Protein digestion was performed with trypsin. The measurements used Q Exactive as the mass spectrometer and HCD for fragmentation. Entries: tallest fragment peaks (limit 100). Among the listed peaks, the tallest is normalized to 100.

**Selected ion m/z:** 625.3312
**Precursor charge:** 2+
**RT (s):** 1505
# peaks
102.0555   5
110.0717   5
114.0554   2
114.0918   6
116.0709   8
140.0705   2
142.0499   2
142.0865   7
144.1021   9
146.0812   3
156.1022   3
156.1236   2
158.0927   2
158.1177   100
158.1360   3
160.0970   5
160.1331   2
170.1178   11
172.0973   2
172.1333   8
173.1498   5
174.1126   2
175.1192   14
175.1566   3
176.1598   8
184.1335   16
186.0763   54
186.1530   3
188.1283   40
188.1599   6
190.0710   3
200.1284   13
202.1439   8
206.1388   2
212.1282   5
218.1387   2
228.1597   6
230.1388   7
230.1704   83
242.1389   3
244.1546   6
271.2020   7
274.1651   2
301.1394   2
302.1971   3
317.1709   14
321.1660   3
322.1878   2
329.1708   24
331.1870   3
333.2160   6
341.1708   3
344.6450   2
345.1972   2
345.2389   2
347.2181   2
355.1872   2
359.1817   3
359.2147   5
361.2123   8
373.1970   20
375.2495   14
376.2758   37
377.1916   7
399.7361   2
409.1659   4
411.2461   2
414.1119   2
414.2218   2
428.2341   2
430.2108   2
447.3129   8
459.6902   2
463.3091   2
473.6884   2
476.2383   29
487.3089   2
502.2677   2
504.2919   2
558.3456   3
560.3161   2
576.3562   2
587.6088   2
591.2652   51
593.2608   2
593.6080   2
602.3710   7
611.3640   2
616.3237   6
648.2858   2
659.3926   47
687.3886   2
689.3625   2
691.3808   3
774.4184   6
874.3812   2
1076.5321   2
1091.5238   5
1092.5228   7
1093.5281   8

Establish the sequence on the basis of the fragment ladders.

Converting the precursor at m/z 625.3312 (2+) to neutral mass gives 1248.648 Da.

y fragments, read from the C-terminus, starting with one water and one proton (19.018):
y1 376.2758: +357.2580 = K(+229.16)
y3 602.3710: +226.0952 = a gap consistent with E + P
y4 659.3926: +57.0216 = G
y5 774.4184: +115.0258 = D
What remains between the final y ion and the whole peptide (MH+)? 475.24 = a gap consistent with D + M, after taking off the terminal +229.16

With a proton (1.007) as the starting point, the b ladder from the N-terminus reads:
b1 361.2123: +360.2050 = M with the terminal +229.16
b2 476.2383: +115.0260 = D
b3 591.2652: +115.0269 = D
b4 648.2858: +57.0206 = G
b6 874.3812: +226.0954 = a gap consistent with E + P
Last b ion to whole peptide (MH+, less water): 357.26 = K(+229.16)

Result: (tmt)-MDDG[gap 226.0954]K(tmt), incomplete where a mass is shown.

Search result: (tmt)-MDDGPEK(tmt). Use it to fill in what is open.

Gap 226.0954 -> PE (226.095)
Total: 1248.643 Da calculated, 1248.648 Da from the precursor.

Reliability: 0.95
Fragment matches:
102.0555	immonium E
230.1704	cleaved tag
333.2160	a1
361.2123	b1
376.2758	y1
476.2383	b2
487.3089	y2-H2O
591.2652	b3
602.3710	y3
616.3237	prec-H2O(2+)
648.2858	b4
659.3926	y4
774.4184	y5
874.3812	b6